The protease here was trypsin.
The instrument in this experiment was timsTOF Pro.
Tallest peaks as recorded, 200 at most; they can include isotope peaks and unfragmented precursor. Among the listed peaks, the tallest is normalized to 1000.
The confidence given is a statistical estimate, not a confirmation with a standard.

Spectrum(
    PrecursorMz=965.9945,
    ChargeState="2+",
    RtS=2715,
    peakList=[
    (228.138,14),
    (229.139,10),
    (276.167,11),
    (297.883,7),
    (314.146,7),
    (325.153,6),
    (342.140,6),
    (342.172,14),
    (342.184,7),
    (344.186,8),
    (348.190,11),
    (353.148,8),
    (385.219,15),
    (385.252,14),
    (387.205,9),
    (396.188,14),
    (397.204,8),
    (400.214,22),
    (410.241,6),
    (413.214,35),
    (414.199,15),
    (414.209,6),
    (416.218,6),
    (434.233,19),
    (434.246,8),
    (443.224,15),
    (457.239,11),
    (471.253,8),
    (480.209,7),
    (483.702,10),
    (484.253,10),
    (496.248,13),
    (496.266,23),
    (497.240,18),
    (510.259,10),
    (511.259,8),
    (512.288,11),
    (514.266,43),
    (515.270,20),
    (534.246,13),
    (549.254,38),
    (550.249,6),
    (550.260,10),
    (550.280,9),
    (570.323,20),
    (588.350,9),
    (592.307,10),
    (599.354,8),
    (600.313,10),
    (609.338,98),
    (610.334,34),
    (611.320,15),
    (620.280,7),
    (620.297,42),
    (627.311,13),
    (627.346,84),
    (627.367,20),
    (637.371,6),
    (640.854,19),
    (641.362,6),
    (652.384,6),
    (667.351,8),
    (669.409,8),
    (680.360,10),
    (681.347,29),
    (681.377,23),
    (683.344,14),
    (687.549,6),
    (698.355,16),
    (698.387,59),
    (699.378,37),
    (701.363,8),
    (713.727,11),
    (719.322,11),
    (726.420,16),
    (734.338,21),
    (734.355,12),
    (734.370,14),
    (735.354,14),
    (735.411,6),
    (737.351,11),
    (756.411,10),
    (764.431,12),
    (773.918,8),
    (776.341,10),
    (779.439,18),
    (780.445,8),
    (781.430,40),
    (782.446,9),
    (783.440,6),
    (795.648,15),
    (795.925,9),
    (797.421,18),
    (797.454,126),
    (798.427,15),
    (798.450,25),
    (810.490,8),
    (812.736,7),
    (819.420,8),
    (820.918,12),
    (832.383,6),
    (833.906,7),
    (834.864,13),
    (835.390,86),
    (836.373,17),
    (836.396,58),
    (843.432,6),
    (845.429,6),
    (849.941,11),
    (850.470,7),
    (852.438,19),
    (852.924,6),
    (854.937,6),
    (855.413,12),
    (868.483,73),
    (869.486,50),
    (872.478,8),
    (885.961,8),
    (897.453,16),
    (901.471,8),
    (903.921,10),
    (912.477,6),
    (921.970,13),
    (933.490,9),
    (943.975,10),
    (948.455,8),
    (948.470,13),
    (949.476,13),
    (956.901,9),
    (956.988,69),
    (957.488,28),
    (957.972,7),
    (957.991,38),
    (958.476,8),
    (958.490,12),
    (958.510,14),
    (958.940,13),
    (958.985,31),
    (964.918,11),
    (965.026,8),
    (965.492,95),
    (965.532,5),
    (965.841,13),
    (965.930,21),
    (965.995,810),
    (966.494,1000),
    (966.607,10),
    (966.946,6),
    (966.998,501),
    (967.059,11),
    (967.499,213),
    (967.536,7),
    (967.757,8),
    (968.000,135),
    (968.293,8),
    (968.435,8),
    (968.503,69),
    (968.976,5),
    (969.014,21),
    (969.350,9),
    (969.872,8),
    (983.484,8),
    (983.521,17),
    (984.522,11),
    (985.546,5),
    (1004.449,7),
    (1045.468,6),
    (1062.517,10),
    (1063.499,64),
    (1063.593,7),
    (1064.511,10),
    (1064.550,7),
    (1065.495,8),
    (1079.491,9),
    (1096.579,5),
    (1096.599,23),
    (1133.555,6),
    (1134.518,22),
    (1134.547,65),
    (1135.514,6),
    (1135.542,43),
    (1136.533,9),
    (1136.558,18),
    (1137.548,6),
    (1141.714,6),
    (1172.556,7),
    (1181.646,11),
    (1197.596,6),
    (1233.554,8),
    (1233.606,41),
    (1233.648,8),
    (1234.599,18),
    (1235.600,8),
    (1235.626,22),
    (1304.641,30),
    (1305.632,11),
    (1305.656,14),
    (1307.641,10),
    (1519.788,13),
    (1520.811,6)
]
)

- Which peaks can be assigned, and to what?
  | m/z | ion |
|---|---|
| 276.167 | y(2) +TR |
| 434.233 | y(4) +SA |
| 549.254 | y(5) +D |
| 620.297 | y(6) +A |
| 734.338 | y(7) +N |
| 835.390 | y(8) +T |
| 948.470 | y(9) +I |
| 1063.499 | y(10) +N(+0.98) |
| 1134.547 | y(11) +A |
| 1233.606 | y(12) +V |
| 1304.641 | y(13) +A |
| 852.438 | y(17)++ |
| 228.138 | b(2) +VQ |
| 342.172 | b(3) +N |
| 413.214 | b(4) +A |
| 514.266 | b(5) +T |
| 627.346 | b(6) +L |
| 698.387 | b(7) +A |
| 797.454 | b(8) +V |
| 868.483 | b(9) +A |
| 983.521 | b(10) +N(+0.98) |
| 1096.599 | b(11) +I |
| 416.218 | y(4)-H2O |
| 843.432 | y(17)-H2O++ |
| 325.153 | b(3)-NH3 |
| 396.188 | b(4)-NH3 |
| 496.248 | b(5)-H2O |
| 497.240 | b(5)-NH3 |
| 609.338 | b(6)-H2O |
| 680.360 | b(7)-H2O |
| 681.347 | b(7)-NH3 |
| 779.439 | b(8)-H2O |
| 850.470 | b(9)-H2O |
| 385.219 | a(4) |
| 599.354 | a(6) |
| 956.988 | precursor-H2O++ |
| 965.995 | precursor++ |
| 314.146 | internal-QNA |
| 515.270 | b(5) isotope |
| 550.260 | y(5) isotope |
| 780.445 | b(8)-H2O isotope |
| 798.450 | b(8) isotope |
| 836.396 | y(8) isotope |
| 869.486 | b(9) isotope |
| 949.476 | y(9) isotope |
| 957.488 | precursor-H2O++ isotope |
| 957.991 | precursor-H2O++ 2nd isotope |
| 958.490 | precursor-H2O++ 3rd isotope |
| 966.494 | precursor++ isotope |
| 966.998 | precursor++ 2nd isotope |
| 967.499 | precursor++ 3rd isotope |
| 984.522 | b(10) isotope |
| 1064.511 | y(10) isotope |
| 1135.542 | y(11) isotope |
| 1234.599 | y(12) isotope |
| 1235.600 | y(12) 2nd isotope |

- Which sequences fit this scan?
    VQNATLAVAN(+0.98)ITNADSATR: 98%

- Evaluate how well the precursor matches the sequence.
  We calculate m/z 965.9951, so the error is -0.6 ppm.

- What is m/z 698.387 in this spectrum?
  That peak, m/z 698.387, is b(7): the first 7 residues (VQNATLA), charge 1+.